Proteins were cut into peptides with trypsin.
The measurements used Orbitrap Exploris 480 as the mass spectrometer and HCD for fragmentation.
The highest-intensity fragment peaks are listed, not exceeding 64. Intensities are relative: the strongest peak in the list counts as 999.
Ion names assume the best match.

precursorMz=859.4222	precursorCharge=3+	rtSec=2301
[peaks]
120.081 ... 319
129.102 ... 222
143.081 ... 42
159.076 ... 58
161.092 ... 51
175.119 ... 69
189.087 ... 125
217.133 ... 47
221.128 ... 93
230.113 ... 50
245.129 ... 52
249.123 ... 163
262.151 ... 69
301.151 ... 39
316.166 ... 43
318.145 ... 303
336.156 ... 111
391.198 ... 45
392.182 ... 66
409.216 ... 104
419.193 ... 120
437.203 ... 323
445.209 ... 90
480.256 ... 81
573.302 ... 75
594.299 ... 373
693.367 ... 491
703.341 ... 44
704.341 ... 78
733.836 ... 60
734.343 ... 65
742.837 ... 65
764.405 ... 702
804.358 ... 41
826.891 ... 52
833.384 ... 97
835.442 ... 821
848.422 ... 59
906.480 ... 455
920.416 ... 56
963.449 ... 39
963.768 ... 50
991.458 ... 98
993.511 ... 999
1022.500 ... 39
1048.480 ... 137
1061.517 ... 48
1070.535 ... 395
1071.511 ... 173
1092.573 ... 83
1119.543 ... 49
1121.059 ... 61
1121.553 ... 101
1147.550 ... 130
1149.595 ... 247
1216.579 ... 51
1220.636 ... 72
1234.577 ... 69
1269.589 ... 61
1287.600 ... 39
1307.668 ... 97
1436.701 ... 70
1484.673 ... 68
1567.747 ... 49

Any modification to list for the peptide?
Nope.

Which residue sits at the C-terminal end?
R = arginine.

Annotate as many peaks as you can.
mz,ion
175.119,y1
262.151,y2
409.216,y3
480.256,y4
594.299,y5
693.367,y6
764.405,y7
835.442,y8
906.480,y9
993.511,y10
1092.573,y11
1149.595,y12
1220.636,y13
1307.668,y14
1436.701,y15
1567.747,y16
848.422,y17^2+
1070.535,y21^2+
1121.059,y22^2+
189.087,b2
336.156,b3
437.203,b4
1269.589,b11
1484.673,b14
742.837,b14^2+
1061.517,y21-18^2+
318.145,b3-18
419.193,b4-18
734.343,b7-18
733.836,b14-18^2+
826.891,b16-18^2+
161.092,a2
143.081,internal AA
159.076,internal SA
217.133,internal PF-28
221.128,internal TF-28
230.113,internal SAA
245.129,internal PF
249.123,internal TF
301.151,internal SAAA
316.166,internal PFA
445.209,internal PFAE
573.302,internal PFAEK
704.341,internal PFAEKM
120.081,immonium F
1121.553,y22^2+ isotope

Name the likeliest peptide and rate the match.
STFTPFAEKMESAGVSAAAVNAFSR
Confidence: 99%

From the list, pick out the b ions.
b2, b3, b4, b11 and b14.